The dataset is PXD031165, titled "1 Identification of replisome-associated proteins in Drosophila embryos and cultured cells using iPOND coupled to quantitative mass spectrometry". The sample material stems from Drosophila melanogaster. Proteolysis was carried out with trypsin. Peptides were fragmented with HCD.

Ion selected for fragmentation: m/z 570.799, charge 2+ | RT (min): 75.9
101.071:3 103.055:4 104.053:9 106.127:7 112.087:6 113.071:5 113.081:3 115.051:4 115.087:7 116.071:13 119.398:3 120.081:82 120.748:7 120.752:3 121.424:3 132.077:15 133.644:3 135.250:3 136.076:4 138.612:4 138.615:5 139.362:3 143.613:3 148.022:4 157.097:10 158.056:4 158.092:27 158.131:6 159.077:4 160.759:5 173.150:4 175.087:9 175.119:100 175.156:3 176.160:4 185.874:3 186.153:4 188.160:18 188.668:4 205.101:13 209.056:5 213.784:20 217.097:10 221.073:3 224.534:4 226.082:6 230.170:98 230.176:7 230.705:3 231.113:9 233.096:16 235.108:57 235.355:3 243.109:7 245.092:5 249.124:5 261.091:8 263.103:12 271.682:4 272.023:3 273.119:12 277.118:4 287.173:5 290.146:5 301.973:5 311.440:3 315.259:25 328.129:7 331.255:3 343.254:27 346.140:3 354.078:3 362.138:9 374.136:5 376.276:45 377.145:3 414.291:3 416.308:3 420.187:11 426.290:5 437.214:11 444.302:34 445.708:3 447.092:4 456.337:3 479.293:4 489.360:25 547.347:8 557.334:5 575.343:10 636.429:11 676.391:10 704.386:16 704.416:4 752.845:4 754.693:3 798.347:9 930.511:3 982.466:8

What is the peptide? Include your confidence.
1. [+229.1629]-LTMEFDR - high

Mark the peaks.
[(175.119, "y1"), (290.146, "y2"), (437.214, "y3"), (798.347, "y6"), (343.254, "b1"), (444.302, "b2"), (575.343, "b3"), (704.386, "b4"), (158.092, "y1-NH3"), (273.119, "y2-NH3"), (420.187, "y3-NH3"), (426.290, "b2-H2O"), (557.334, "b3-H2O"), (315.259, "a1"), (416.308, "a2"), (547.347, "a3"), (676.391, "a4"), (362.138, "int TME"), (104.053, "imm(M)"), (112.087, "imm(R-NH3)"), (120.081, "imm(F)"), (230.170, "intact tag")]

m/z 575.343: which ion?
That's b3 at m/z 575.343, in other words the first 3 residues (LTM), charge 1+.

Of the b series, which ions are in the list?
b1, b2, b3 and b4.

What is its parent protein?
Kinesin like protein 67a (Klp67A, P91945), residues 70 to 76.